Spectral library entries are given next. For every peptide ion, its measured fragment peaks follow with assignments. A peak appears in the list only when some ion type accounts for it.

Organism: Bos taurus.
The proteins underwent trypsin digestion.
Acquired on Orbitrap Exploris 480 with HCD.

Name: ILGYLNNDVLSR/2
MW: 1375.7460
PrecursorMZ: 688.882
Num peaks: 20
136.08 37 imm. Y
173.13 7 int LS-CO
175.12 23 y1
183.11 6 int LS-H2O
199.18 54 a2
201.12 16 int LS
227.18 22 b2
262.15 7 y2
284.20 17 b3
334.18 11 int LGY
375.23 8 y3
474.30 17 y4
589.33 9 y5
703.37 13 y6
817.42 50 y7
930.50 51 y8
1093.56 12 y9
1133.56 7 y10-NH3
1150.59 100 y10
1263.67 12 y11
Conf.: 99%